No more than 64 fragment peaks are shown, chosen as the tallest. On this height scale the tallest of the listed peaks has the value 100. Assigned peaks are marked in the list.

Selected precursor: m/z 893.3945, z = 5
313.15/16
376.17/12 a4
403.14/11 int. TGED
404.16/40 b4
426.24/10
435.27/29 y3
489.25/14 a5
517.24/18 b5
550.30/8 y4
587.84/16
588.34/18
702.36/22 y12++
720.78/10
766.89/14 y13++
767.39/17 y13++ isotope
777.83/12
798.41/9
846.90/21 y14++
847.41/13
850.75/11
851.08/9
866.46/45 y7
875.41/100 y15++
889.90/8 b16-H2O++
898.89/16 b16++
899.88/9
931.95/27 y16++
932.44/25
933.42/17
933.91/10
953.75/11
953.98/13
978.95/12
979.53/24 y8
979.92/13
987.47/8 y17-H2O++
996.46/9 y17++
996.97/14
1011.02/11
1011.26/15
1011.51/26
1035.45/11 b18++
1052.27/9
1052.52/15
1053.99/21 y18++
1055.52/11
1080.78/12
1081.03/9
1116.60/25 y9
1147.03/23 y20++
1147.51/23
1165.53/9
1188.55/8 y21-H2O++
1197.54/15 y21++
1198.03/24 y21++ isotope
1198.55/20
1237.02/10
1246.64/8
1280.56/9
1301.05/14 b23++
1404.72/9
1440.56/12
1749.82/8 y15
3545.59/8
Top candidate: SGVC[Carbamidomethyl]IPNQHKC[Carbamidomethyl]DGEVDC[Carbamidomethyl]ITGEDEIGC[Carbamidomethyl]EGTEHLGMKDFLR
Estimated confidence: 90%
Modifications: carbamidomethylation on C4, carbamidomethylation on C11, carbamidomethylation on C17 and carbamidomethylation on C26 | Monoisotopic mass: 4461.9392 Da | Error: -0.7 ppm | Cleavages seen: 17 of 38 | Order taken from the database: S1-C4, P6-D16, C17-I18, G20-E21, G28-E30, G33-K35, F37-R39

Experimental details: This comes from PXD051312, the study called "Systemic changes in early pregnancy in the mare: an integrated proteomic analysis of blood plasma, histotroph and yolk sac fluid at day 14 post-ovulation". Sample organism: Equus caballus. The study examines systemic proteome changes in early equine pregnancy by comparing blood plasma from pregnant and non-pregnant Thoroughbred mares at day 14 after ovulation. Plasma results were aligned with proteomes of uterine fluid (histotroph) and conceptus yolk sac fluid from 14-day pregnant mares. Recorded for this sample: health: non-pregnant; time: day 14 post-ovulation. Proteolysis was carried out with trypsin. Peptides were fragmented with HCD.